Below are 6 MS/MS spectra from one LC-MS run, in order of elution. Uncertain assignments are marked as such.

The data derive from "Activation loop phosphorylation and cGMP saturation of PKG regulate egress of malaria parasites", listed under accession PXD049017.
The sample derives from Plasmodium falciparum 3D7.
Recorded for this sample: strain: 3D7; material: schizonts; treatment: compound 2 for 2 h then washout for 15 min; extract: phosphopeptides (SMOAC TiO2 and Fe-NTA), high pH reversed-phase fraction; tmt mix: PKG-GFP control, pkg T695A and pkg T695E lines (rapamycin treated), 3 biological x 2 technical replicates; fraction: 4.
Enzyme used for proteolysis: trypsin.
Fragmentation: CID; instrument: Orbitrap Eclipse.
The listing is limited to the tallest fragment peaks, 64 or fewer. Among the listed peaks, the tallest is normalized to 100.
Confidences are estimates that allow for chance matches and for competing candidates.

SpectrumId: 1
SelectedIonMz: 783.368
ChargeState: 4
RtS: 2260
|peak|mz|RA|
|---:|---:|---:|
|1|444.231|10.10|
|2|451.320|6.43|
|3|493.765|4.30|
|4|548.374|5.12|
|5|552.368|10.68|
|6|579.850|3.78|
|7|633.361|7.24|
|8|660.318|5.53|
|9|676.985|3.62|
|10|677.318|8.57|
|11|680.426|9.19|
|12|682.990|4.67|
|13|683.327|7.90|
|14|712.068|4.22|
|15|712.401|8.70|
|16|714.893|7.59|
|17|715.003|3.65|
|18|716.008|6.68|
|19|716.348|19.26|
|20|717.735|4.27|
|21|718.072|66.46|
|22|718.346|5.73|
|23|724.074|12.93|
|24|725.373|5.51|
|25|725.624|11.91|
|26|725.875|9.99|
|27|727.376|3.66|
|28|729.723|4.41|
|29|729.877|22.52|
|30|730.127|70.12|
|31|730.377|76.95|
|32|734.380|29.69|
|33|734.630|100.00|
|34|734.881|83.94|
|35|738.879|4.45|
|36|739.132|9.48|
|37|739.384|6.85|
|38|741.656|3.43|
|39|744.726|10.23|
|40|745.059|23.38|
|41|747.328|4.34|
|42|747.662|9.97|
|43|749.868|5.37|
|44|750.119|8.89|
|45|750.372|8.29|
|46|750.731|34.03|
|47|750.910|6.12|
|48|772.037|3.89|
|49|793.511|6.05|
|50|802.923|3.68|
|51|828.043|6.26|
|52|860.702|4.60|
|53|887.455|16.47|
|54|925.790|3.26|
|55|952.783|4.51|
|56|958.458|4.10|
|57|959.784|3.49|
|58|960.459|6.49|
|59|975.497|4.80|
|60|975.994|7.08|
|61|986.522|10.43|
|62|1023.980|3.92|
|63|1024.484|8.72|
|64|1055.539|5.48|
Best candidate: (+304.21)-HTATGDVSSS(+79.97)S(+79.97)HAYSRNDIQTK(+304.21), unlikely, 15%; or (+304.21)-HTATGDVS(+79.97)SS(+79.97)SHAYSRNDIQTK(+304.21), unlikely, 15%; or (+304.21)-HTATGDVS(+79.97)SSS(+79.97)HAYSRNDIQTK(+304.21), unlikely, 15%; or (+304.21)-HTATGDVSS(+79.97)S(+79.97)SHAYSRNDIQTK(+304.21), unlikely, 10%; or none of these, possible, 45%
Positional isomers that this scan does not fully resolve.
Assignments, assuming the first:
mz,ion
887.46,b6
552.37,y2
986.52,b7
444.23,b6²⁺
680.43,y3
1024.48,y15-H3PO4²⁺ 13C
714.89,y9²⁺
633.36,y8²⁺
451.32,y1
793.51,y4
1055.54,b8-H2O
493.77,b7²⁺
1023.98,y15-H3PO4²⁺

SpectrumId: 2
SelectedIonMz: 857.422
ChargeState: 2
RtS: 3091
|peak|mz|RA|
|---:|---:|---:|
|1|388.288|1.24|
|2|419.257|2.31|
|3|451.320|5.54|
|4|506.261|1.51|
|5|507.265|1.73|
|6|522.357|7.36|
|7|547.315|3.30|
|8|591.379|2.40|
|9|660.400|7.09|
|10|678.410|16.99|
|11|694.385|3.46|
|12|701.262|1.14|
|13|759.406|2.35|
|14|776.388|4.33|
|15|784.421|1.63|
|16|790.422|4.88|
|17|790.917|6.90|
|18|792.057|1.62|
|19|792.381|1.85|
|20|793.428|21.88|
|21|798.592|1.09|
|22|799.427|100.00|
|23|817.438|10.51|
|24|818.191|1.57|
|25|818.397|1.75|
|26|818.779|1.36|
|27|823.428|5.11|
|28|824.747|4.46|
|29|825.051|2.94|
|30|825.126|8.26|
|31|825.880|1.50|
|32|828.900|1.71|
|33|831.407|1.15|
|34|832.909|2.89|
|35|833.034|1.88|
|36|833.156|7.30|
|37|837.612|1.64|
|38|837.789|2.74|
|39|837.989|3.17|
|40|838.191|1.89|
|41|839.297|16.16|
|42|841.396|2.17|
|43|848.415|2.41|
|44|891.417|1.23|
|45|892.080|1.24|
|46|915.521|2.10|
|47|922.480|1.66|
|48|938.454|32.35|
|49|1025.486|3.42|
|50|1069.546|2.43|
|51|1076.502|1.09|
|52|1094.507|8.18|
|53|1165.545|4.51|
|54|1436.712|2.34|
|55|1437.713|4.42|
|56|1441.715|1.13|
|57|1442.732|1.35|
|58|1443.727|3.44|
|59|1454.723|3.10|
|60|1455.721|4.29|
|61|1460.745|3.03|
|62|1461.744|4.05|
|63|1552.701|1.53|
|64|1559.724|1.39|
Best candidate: (+304.21)-NQFEDSS(+79.97)AK(+304.21), confident, 98%
Chemical formula: C58[13C]14H115N14[15N]4O27P; Source protein: TOG domain-containing protein (PF3D7_1322200, A0A5K1K9E8)
Assignments:
mz,ion
938.45,b5
678.41,y4-H3PO4
1094.51,b7-H3PO4
522.36,y2
451.32,y1
823.43,b4
1165.55,b8-H3PO4
776.39,y4
694.39,b3
1025.49,b6
547.32,b2
1069.55,y7-H3PO4
848.42,precursor-H2O²⁺
591.38,y3-H3PO4
419.26,b1
922.48,y6-H3PO4
891.42,y5

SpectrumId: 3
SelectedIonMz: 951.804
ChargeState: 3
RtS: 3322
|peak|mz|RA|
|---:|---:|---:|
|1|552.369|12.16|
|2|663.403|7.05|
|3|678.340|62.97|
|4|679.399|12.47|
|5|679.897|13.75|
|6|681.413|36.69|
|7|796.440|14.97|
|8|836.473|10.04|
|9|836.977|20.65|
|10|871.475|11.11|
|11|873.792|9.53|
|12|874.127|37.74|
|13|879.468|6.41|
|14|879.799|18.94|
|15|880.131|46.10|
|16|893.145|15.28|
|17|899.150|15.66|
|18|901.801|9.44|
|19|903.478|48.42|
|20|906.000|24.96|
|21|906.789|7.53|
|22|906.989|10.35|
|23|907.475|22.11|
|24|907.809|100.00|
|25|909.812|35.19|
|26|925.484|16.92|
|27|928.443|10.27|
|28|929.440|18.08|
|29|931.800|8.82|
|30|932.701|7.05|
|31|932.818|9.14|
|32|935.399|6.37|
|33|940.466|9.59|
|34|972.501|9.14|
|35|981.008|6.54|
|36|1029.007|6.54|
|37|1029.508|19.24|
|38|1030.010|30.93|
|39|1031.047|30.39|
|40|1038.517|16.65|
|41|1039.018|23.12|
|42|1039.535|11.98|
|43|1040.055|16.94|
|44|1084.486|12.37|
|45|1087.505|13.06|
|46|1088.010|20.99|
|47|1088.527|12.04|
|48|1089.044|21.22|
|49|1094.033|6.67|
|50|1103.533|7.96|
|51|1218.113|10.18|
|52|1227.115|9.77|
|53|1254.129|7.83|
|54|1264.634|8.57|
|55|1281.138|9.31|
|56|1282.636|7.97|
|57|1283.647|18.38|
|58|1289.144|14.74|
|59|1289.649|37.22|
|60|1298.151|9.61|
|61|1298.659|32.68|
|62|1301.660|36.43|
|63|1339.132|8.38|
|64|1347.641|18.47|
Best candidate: (+304.21)-GSNDSYS(+79.97)SNSIK(+304.21)EDEK(+304.21)T, possible, 45%; or (+304.21)-GSNDSYSS(+79.97)NSIK(+304.21)EDEK(+304.21)T, unlikely, 30%; or (+304.21)-GSNDS(+79.97)YSSNSIK(+304.21)EDEK(+304.21)T, unlikely, 20%; or (+304.21)-GSNDSYSSNS(+79.97)IK(+304.21)EDEK(+304.21)T, unlikely, 5%
Positional isomers that this scan does not fully resolve.
Source protein: Uncharacterized protein (PF3D7_1312800, Q8IEJ4)
Assignments, assuming the first:
mz,ion
678.34,b4
681.41,y3
907.48,y5-H2O
925.48,y5
796.44,y4
679.90,y6²⁺ 13C
679.40,y6²⁺
1084.49,b8-H3PO4
552.37,y2
871.48,y10-NH3²⁺
928.44,b6
836.47,y9²⁺
663.40,y3-H2O

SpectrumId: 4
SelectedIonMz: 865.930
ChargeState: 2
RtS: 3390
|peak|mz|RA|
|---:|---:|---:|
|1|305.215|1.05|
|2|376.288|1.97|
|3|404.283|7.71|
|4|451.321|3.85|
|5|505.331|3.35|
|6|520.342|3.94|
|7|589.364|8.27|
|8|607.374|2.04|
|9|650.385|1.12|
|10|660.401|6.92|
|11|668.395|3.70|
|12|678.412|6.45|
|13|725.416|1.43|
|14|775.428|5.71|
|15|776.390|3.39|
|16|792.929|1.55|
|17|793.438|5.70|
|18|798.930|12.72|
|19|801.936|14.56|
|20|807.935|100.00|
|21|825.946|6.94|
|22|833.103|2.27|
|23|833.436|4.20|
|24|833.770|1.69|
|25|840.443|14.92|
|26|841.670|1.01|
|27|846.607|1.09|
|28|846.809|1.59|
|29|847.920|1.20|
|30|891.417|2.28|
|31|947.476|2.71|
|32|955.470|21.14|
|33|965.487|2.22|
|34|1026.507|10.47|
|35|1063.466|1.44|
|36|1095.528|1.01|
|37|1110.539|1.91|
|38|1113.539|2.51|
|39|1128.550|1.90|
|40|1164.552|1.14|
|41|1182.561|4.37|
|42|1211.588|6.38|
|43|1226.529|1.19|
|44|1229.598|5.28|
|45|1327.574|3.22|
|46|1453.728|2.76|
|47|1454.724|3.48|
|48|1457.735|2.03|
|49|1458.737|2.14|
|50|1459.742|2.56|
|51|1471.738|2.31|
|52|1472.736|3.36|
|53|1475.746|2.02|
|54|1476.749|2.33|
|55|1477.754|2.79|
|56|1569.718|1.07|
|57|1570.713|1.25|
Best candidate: (+304.21)-VTYGDDASS(+79.97)K(+304.21), probable, 95%
Chemical formula: C59[13C]14H118N13[15N]4O28P; Source protein: Major facilitator superfamily-related transporter, putative (PF3D7_1129900, Q8II64)
Assignments:
mz,ion
955.47,b6
840.44,b5
1026.51,b7
404.28,b1
678.41,y4-H3PO4
793.44,y5-H3PO4
1229.60,y9-H3PO4
1182.56,b9-H3PO4
520.34,y2-H3PO4
451.32,y1
668.40,b3
776.39,y4
505.33,b2
1327.57,y9
1113.54,b8
891.42,y5
965.49,y7-H3PO4
607.37,y3-H3PO4
376.29,a1
1128.55,y8-H3PO4
1063.47,y7
725.42,b4
1226.53,y8
650.39,b3-H2O
305.22,whole tag
1095.53,b8-H2O

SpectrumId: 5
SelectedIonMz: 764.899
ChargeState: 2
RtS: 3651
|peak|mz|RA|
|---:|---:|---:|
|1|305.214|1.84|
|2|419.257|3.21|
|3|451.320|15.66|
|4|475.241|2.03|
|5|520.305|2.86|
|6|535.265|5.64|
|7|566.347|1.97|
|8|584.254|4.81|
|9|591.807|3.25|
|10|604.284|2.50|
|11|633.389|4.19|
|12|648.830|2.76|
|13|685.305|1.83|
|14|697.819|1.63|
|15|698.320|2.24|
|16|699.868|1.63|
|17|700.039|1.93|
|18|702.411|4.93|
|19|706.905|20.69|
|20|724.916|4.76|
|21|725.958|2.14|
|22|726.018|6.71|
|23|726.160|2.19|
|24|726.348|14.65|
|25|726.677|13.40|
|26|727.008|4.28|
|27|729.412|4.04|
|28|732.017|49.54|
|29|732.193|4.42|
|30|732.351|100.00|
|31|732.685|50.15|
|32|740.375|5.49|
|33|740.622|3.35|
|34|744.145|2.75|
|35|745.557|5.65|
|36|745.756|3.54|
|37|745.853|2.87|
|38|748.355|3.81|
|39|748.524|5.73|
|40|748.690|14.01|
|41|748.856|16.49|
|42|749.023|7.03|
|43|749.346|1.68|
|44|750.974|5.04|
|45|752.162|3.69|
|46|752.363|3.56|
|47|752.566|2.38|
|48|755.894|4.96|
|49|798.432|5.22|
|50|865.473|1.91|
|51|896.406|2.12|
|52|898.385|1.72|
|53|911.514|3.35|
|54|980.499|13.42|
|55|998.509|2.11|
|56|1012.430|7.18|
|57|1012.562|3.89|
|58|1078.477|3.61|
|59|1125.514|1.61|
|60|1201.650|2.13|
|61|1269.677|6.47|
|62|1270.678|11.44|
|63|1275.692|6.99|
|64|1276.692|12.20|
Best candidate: (+304.21)-NTLS(+79.97)YDK(+304.21), probable, 90%
Chemical formula: C52[13C]14H108N11[15N]4O23P; Source protein: Allantoicase domain-containing protein (PF3D7_0729100, C0H4Q1)
Assignments:
mz,ion
451.32,y1
980.50,b6-H3PO4
798.43,y4-H3PO4
755.89,precursor-H2O²⁺
702.41,b4-H3PO4
633.39,b3
729.41,y3
1012.56,y6-H3PO4
1078.48,b6
911.51,y5-H3PO4
419.26,b1
520.31,b2
896.41,y4
566.35,y2
865.47,b5-H3PO4
305.21,whole tag

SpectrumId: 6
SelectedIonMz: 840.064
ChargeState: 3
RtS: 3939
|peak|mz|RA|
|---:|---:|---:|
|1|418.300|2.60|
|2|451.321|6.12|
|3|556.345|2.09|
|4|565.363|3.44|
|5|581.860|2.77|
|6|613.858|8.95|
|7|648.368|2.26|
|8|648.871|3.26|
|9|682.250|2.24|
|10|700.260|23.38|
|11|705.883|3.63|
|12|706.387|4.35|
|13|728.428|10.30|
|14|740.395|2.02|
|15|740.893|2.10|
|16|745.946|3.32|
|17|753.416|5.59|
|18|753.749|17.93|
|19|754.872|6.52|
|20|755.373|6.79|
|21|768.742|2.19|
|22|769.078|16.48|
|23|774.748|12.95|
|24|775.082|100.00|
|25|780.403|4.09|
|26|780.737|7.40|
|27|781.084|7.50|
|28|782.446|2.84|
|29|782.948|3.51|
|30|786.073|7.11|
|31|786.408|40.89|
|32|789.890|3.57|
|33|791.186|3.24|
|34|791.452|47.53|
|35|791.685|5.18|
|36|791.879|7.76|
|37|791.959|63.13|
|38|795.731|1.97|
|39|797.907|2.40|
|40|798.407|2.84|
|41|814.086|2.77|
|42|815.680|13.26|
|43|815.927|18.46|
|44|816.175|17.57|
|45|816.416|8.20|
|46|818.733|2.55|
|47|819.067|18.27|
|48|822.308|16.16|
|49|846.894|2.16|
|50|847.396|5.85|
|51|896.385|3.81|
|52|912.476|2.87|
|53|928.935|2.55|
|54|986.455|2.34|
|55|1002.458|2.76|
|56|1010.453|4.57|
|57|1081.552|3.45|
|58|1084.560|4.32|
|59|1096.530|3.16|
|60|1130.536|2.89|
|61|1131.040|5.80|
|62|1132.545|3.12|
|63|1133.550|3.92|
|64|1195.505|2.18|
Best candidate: (+304.21)-IM(+15.99)NK(+304.21)DS(+79.97)DS(+79.97)DYNK(+304.21), probable, 90%
Chemical formula: C82[13C]21H169N19[15N]6O40P2S; Source protein: Uncharacterized protein (PF3D7_0604300, C6KSP1)
Assignments:
mz,ion
728.43,y3
613.86,b5²⁺
755.37,b7²⁺ 13C
754.87,b7²⁺
451.32,y1
1010.45,y5
706.39,b7-H3PO4²⁺ 13C
705.88,b7-H3PO4²⁺
565.36,y2
648.87,b6-H3PO4²⁺ 13C
912.48,y5-H3PO4
418.30,b1
818.73,precursor-CH4SO³⁺
648.37,b6-H3PO4²⁺
846.89,b9-H3PO4²⁺
556.35,b4²⁺